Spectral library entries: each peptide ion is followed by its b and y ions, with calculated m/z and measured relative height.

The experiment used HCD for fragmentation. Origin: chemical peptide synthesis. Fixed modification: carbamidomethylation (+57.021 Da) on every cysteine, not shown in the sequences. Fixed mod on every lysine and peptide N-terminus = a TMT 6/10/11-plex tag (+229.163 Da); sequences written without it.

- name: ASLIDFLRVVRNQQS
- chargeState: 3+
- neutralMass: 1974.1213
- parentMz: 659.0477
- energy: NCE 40
106.05(0.037) = y1;
234.11(0.037) = y2;
301.21(0.148) = b1;
388.24(0.235) = b2;
501.32(0.580) = b3;
550.32(0.037) = y9²⁺;
573.35(0.161) = b8²⁺;
614.41(0.173) = b4;
622.88(0.086) = b9²⁺;
623.85(0.963) = y10²⁺;
632.31(0.074) = y5;
672.42(0.123) = b10²⁺;
729.43(1.000) = b5;
731.38(0.099) = y6;
737.91(0.012) = y12²⁺;
750.47(0.037) = b11²⁺;
794.45(0.049) = y13²⁺;
807.49(0.049) = b12²⁺;
830.45(0.161) = y7;
837.97(0.049) = y14²⁺;
876.50(0.136) = b6;
986.55(0.012) = y8;
989.59(0.025) = b7
END

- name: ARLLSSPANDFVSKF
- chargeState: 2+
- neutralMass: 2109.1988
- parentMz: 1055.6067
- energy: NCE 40
301.21(0.150) = b1;
457.31(0.330) = b2;
523.34(0.290) = y2;
570.39(0.040) = b3;
610.38(0.650) = y3;
627.85(0.590) = b10²⁺;
683.48(0.070) = b4;
701.39(0.070) = b11²⁺;
709.44(0.230) = y4;
770.51(0.090) = b5;
856.51(0.400) = y5;
857.54(0.150) = b6;
971.54(0.050) = y6;
973.07(0.060) = b14²⁺;
1025.63(0.070) = b8;
1139.67(0.130) = b9;
1253.67(0.150) = y9;
1254.70(1.000) = b10;
1340.70(0.070) = y10
END

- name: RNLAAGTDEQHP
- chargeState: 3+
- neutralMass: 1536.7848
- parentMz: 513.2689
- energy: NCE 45
116.07(0.140) = y1;
193.64(0.020) = b1²⁺;
250.66(0.030) = b2²⁺;
253.13(0.030) = y2;
307.20(0.020) = b3²⁺;
342.72(0.040) = b4²⁺;
378.24(0.050) = b5²⁺;
386.27(0.020) = b1;
406.75(0.050) = b6²⁺;
457.27(0.070) = b7²⁺;
500.31(0.010) = b2;
514.79(1.000) = b8²⁺;
579.31(0.180) = b9²⁺;
613.40(0.020) = b3;
643.34(0.040) = b10²⁺;
684.44(0.030) = b4;
755.47(0.020) = b5;
812.49(0.020) = b6;
913.54(0.020) = b7;
1028.57(0.180) = b8;
1157.61(0.030) = b9
END

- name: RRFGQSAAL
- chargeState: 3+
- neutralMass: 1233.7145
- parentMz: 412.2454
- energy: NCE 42
132.10(1.000) = y1;
203.14(0.194) = y2;
271.69(0.065) = b2²⁺;
345.22(0.032) = b3²⁺;
373.73(0.419) = b4²⁺;
386.27(0.048) = b1;
437.76(0.452) = b5²⁺;
481.28(0.693) = b6²⁺;
516.80(0.194) = b7²⁺;
746.46(0.016) = b4;
961.55(0.016) = b6
END

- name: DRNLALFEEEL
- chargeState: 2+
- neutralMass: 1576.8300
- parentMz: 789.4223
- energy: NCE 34
132.10(0.130) = y1;
261.14(0.030) = y2;
345.20(0.130) = b1;
400.23(0.230) = b5²⁺;
456.78(0.370) = b6²⁺;
501.30(0.030) = b2;
519.23(0.020) = y4;
530.31(0.420) = b7²⁺;
594.83(0.890) = b8²⁺;
615.34(0.030) = b3;
659.35(1.000) = b9²⁺;
666.30(0.010) = y5;
723.87(0.750) = b10²⁺;
728.43(0.040) = b4;
799.46(0.140) = b5;
912.55(0.200) = b6;
1059.61(0.110) = b7;
1188.66(0.120) = b8;
1233.65(0.050) = y10;
1317.70(0.080) = b9;
1446.74(0.020) = b10
END

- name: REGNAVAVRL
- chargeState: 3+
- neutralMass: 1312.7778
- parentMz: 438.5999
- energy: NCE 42
132.10(0.082) = y1;
193.64(0.224) = b1²⁺;
194.14(0.024) = y3²⁺;
258.16(0.106) = b2²⁺;
286.67(0.071) = b3²⁺;
288.20(0.094) = y2;
343.69(0.388) = b4²⁺;
379.21(0.776) = b5²⁺;
386.27(0.024) = b1;
387.27(0.177) = y3;
428.75(0.906) = b6²⁺;
458.31(1.000) = y4;
464.26(0.871) = b7²⁺;
464.76(0.318) = y9²⁺;
513.80(0.129) = b8²⁺;
557.38(0.318) = y5;
572.34(0.059) = b3;
628.41(0.129) = y6;
686.38(0.212) = b4;
757.42(0.153) = b5;
799.48(0.047) = y8;
856.48(0.106) = b6;
927.52(0.094) = b7;
928.52(0.094) = y9
END

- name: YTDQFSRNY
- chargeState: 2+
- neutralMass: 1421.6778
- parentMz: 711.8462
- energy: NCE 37
182.08(0.030) = y1;
296.12(0.060) = y2;
393.23(0.230) = b1;
452.23(0.040) = y3;
494.28(0.120) = b2;
539.26(0.060) = y4;
564.29(0.150) = b7²⁺;
609.31(1.000) = b3;
621.31(0.080) = b8²⁺;
686.33(0.060) = y5;
737.37(0.520) = b4;
814.38(0.540) = y6;
884.44(0.170) = b5;
929.41(0.070) = y7;
971.47(0.120) = b6;
1030.46(0.150) = y8
END

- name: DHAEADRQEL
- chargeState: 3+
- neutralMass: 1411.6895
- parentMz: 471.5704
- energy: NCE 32
132.10(0.177) = y1;
241.63(1.000) = b2²⁺;
277.15(0.431) = b3²⁺;
341.67(0.412) = b4²⁺;
345.20(0.314) = b1;
377.19(0.059) = b5²⁺;
466.23(0.078) = y8²⁺;
482.26(0.961) = b2;
512.75(0.059) = b7²⁺;
545.30(0.078) = y4;
553.29(0.098) = b3;
576.78(0.059) = b8²⁺;
641.30(0.196) = b9²⁺;
660.33(0.529) = y5;
731.37(0.588) = y6;
860.41(0.392) = y7;
931.45(0.098) = y8
END

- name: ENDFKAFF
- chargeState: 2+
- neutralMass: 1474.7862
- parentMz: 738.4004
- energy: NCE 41
166.09(0.020) = y1;
313.15(0.020) = y2;
359.21(0.200) = b1;
473.26(0.120) = b2;
546.81(0.170) = b5²⁺;
582.33(0.100) = b6²⁺;
588.28(1.000) = b3;
655.86(0.050) = b7²⁺;
735.35(0.240) = b4;
741.45(0.160) = y4;
888.52(0.220) = y5;
1003.55(0.030) = y6;
1117.59(0.050) = y7
END

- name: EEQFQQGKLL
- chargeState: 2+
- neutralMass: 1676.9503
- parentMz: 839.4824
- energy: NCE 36
359.21(0.540) = b1;
488.26(0.540) = b2;
602.44(0.150) = y3;
616.31(0.590) = b3;
659.47(0.470) = y4;
717.39(1.000) = b8²⁺;
763.38(0.390) = b4;
773.94(0.540) = b9²⁺;
787.52(0.550) = y5;
891.44(0.600) = b5;
915.58(0.290) = y6;
1019.50(0.470) = b6;
1062.65(0.370) = y7;
1076.52(0.220) = b7;
1190.71(0.290) = y8;
1319.75(0.260) = y9
END

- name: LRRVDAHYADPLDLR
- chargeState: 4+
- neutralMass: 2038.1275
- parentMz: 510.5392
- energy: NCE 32
175.12(0.060) = y1;
288.20(0.560) = y2;
290.52(0.030) = b5³⁺;
307.19(0.210) = y5²⁺;
359.89(0.160) = b7³⁺;
364.70(0.020) = y6²⁺;
403.23(0.110) = y3;
414.24(0.150) = b8³⁺;
435.28(0.180) = b5²⁺;
437.92(0.180) = b9³⁺;
470.80(0.040) = b6²⁺;
476.26(1.000) = b10³⁺;
508.61(0.040) = b11³⁺;
516.31(0.090) = y4;
539.33(0.520) = b7²⁺;
584.65(0.100) = b13³⁺;
613.37(0.500) = y5;
620.86(0.050) = b8²⁺;
656.38(0.050) = b9²⁺;
713.89(0.290) = b10²⁺;
728.39(0.090) = y6;
762.42(0.020) = b11²⁺;
799.43(0.060) = y7;
962.49(0.010) = y8
END